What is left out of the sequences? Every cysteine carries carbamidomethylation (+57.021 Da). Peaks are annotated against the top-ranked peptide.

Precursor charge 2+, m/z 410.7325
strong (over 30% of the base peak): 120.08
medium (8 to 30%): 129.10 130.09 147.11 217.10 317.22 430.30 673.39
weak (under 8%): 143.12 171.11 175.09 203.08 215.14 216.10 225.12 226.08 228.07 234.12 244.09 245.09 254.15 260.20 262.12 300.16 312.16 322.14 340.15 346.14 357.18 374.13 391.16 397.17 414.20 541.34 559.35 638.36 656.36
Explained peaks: immonium F at 120.08 | y1 at 147.11 | y3 at 317.22 | y1-H2O at 129.10 | y1-NH3 at 130.09 | y6 at 673.39 | y4 at 430.30 | internal-NE at 244.09 | y6-NH3 at 656.36 | y5 at 559.35 | b2-NH3 at 245.09 | y2 at 260.20 | internal-NELG at 414.20 | b2 at 262.12 | internal-LG-CO at 143.12 | y5-H2O at 541.34 | internal-NEL at 357.18 | internal-ELG at 300.16 | internal-NE-CO at 216.10 | b3-NH3 at 374.13 | internal-NE-H2O at 226.08 | a2 at 234.12 | internal-LG at 171.11 | b3 at 391.16
Top hit: FNELGLK, very strong, 99%
Modifications: none
Chemical formula: C38H61N9O11
Explained intensity: 87%
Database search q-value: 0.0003
Protein match: Iron compound ABC transporter, periplasmic iron compound-binding protein, putative (TDE_0748, Q73PP9)
Residues whose order the peaks leave open: none

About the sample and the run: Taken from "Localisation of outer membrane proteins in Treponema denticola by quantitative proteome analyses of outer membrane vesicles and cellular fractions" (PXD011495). The sample comes from Treponema denticola ATCC 35405. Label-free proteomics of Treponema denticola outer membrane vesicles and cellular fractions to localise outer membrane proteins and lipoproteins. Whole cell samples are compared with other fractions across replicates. Sample details: strain: ATCC 35405. Protease for the digest: trypsin. How were the spectra acquired? On Q Exactive, using HCD.